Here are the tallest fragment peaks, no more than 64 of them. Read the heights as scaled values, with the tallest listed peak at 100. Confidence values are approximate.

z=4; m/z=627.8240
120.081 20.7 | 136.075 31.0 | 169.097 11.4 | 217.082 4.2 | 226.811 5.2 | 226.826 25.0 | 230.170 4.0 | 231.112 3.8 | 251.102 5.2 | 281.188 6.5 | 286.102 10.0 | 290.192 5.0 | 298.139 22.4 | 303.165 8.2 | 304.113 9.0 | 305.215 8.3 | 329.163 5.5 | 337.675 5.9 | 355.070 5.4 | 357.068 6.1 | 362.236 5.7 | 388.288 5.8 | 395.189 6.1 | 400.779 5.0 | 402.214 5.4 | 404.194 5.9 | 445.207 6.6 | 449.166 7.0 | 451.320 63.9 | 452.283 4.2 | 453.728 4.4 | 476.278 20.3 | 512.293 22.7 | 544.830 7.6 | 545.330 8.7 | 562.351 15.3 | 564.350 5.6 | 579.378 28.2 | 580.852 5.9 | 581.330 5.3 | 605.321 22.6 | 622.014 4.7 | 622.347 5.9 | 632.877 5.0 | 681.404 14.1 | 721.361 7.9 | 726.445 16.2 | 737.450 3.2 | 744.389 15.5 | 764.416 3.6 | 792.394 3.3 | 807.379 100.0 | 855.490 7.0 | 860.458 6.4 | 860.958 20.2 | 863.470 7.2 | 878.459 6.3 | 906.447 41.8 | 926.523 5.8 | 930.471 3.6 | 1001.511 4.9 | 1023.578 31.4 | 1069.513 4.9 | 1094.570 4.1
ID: (+304.21)-GNESDVYSSEIPAEFQK(+304.21) [99%]
Modifications: a TMTpro tag on the N-terminus and a TMTpro tag on K17; Error: -0.3 ppm; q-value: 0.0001; Neutral mass: 2507.267 Da; Residues the ladder does not order: S4-D5, S8-I11
Interpreted peaks:
120.081 20.7 <immonium F> | 136.075 31.0 <immonium Y> | 169.097 11.4 <int. PA> | 217.082 4.2 <int. ES> | 226.811 5.2 <unknown> | 226.826 25.0 <unknown> | 230.170 4.0 <unknown> | 231.112 3.8 <unknown> | 251.102 5.2 <int. YS> | 281.188 6.5 <unknown> | 286.102 10.0 <int. SSE-H2O> | 290.192 5.0 <y_2 2+> | 298.139 22.4 <int. PAE> | 303.165 8.2 <unknown> | 304.113 9.0 <int. SSE> | 305.215 8.3 <cleaved tag> | 329.163 5.5 <unknown> | 337.675 5.9 <unknown> | 355.070 5.4 <unknown> | 357.068 6.1 <unknown> | 362.236 5.7 <b_1> | 388.288 5.8 <unknown> | 395.189 6.1 <unknown> | 400.779 5.0 <unknown> | 402.214 5.4 <unknown> | 404.194 5.9 <unknown> | 445.207 6.6 <int. PAEF> | 449.166 7.0 <unknown> | 451.320 63.9 <y_1> | 452.283 4.2 <unknown> | 453.728 4.4 <unknown> | 476.278 20.3 <b_2> | 512.293 22.7 <y_6 2+> | 544.830 7.6 <unknown> | 545.330 8.7 <unknown> | 562.351 15.3 <y_2-NH3> | 564.350 5.6 <unknown> | 579.378 28.2 <y_2> | 580.852 5.9 <unknown> | 581.330 5.3 <unknown> | 605.321 22.6 <b_3> | 622.014 4.7 <unknown> | 622.347 5.9 <unknown> | 632.877 5.0 <unknown> | 681.404 14.1 <unknown> | 721.361 7.9 <unknown> | 726.445 16.2 <y_3> | 737.450 3.2 <unknown> | 744.389 15.5 <unknown> | 764.416 3.6 <unknown> | 792.394 3.3 <unknown> | 807.379 100.0 <b_5> | 855.490 7.0 <y_4> | 860.458 6.4 <unknown> | 860.958 20.2 <unknown> | 863.470 7.2 <unknown> | 878.459 6.3 <unknown> | 906.447 41.8 <b_6> | 926.523 5.8 <y_5> | 930.471 3.6 <unknown> | 1001.511 4.9 <unknown> | 1023.578 31.4 <y_6> | 1069.513 4.9 <b_7> | 1094.570 4.1 <unknown>

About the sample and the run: Proteins were proteolysed with trypsin. For these measurements the instrument was Orbitrap Fusion Lumos.